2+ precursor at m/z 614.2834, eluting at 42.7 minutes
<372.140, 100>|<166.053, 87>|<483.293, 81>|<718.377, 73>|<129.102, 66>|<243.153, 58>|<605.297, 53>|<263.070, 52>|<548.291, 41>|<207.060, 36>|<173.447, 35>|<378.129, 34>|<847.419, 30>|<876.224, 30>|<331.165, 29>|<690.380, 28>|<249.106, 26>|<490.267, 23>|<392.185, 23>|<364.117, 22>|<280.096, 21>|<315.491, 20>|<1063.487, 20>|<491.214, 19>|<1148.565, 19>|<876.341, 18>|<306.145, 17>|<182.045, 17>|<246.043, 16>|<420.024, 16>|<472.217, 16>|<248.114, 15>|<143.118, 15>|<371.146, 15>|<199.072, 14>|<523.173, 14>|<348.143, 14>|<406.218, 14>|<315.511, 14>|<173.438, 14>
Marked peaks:
ion	m/z
y1	166.053
y2-NH3	263.070
y2	280.096
y3-NH3	364.117
internal FDD	378.129
b4	490.267
internal FDDI	491.214
b5	605.297
a6	690.380
b6	718.377
b7	847.419
Candidates, best first:
#1 KVFDDIETNM[+15.9949] | high, 99%
Chemical formula: C52H82N12O20S
Calculated monoisotopic mass: 1226.5489 Da
Bonds covered: 6 of 9
Source protein: Phospholipid-transporting ATPase IG (ATP11C, Q8NB49)
Location: 634-643
Protein's organism: Homo sapiens
Order not shown by the fragments: K1-D4

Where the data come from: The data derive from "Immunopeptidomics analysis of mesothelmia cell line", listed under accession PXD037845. The specimen is from Homo sapiens. No protease step here; the peptides were measured undigested. Measured on Orbitrap Fusion.